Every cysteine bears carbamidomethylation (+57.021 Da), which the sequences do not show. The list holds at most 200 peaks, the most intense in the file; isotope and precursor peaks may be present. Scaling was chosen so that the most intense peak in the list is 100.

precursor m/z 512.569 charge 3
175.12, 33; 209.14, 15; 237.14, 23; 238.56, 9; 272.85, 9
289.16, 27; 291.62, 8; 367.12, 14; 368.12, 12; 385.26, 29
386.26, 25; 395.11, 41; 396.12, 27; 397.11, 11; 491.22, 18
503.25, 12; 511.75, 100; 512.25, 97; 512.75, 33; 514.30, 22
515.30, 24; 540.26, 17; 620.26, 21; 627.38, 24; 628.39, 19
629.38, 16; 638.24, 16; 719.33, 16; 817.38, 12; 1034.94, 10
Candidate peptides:
1. HVYGTMQVESDNR (prob. 0.99)
PTMs: none | Matched intensity: 24% | Backbone bonds with an ion: 6 of 12 | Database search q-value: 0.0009 | Precursor neutral mass: 1534.685 Da | Order not shown by the fragments: H1-V2, Y3-Q7, S10-D11
What each peak is: y1+ at 175.12, a2+ at 209.14, b2+ at 237.14, y2+ at 289.16, y4+ at 491.22, b5-H2O+ at 540.26, y5+ at 620.26, y6+ at 719.33, b7+ at 817.38

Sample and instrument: The study characterises S-adenosylmethionine synthetase (PfSAMS) of Plasmodium falciparum with a conditional knockdown and proximity-dependent biotin identification (BioID). Parasite lines expressing PfSAMS fused to GFP-BirA were biotin-labelled, and biotinylated proteins from schizonts or gametocytes were enriched on streptavidin and compared with controls to define the PfSAMS interaction network. Recorded for this sample: organism: Plasmodium falciparum; strain: NF54; extract: streptavidin pull-down of biotinylated proteins; method: nanoLC-MS/MS Orbitrap Exploris 480 DDA positive mode. Proteins were proteolysed with trypsin. The fragmentation method was HCD.